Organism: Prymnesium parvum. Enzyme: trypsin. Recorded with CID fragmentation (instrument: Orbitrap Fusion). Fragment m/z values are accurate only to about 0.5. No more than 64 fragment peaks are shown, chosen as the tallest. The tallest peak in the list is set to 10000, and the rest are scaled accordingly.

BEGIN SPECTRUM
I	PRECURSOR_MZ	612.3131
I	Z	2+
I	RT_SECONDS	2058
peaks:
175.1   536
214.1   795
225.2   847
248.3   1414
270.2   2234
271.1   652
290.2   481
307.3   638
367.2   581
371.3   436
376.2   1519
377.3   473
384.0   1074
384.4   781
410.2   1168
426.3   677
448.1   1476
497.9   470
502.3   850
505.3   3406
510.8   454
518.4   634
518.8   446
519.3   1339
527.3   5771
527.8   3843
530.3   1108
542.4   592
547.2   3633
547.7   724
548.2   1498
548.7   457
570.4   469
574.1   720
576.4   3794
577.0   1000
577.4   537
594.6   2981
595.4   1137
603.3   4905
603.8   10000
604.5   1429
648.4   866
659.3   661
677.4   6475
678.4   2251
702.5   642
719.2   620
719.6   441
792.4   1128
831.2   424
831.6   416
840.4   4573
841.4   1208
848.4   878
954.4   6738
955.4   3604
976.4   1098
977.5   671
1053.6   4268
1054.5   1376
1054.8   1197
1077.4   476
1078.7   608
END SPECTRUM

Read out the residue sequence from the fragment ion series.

Precursor (2+) at m/z 612.3131: neutral mass 1222.612 Da.

We read the y series from the C-terminus, starting from water plus a proton (19.018):
y2 248.3: +229.3 = perhaps D + N, or K/Q + T (order unknown)
y3 376.2: +127.9 = K/Q
y4 505.3: +129.1 = E
y5 576.4: +71.1 = A
y6 677.4: +101.0 = T
y7 840.4: +163.0 = Y
y8 954.4: +114.0 = N
y9 1053.6: +99.2 = V
Beyond the last y ion, up to the whole peptide (MH+): 170.0 = perhaps A + V, or G + L/I (order unknown)

From a start of one proton (1.007), the b ions read from the N-terminal end:
b(n) 270.2: +269.2 = perhaps L/I + R (order unknown)
b(n) 384.4: +114.2 = N
b(n) 547.2: +162.8 = Y
b(n) 648.4: +101.2 = T
b(n) 848.4: +200.0 = perhaps A + E, or L/I + S, or T + V (order unknown)
b(n) 976.4: +128.0 = K/Q
b(n) 1077.4: +101.0 = T
Delta (MH+ - H2O - last b): 128.2 = K/Q

Sequence with mass gaps: (170.0 Da)VNYTAE(K/Q)T(K/Q).

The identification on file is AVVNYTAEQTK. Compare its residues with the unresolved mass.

170.0 = AV (calculated 170.106)
Calculated mass 1222.619 Da; observed 1222.612 Da.

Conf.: secure, 99%
Fragment annotation: 248.3 (y2), 270.2 (b3), 367.2 (b4-NH3), 376.2 (y3), 377.3 (y3+i), 384.4 (b4), 505.3 (y4), 519.3 (a5), 527.3 (y9^2), 530.3 (b5-NH3), 547.2 (b5), 576.4 (y5), 577.0 (y10^2), 603.8 (parent-H2O^2), 648.4 (b6), 659.3 (y6-H2O), 677.4 (y6), 678.4 (y6+i), 702.5 (b7-NH3), 840.4 (y7), 841.4 (y7+i), 848.4 (b8), 954.4 (y8), 955.4 (y8+i), 976.4 (b9), 977.5 (b9+i), 1053.6 (y9), 1054.5 (y9+i), 1077.4 (b10)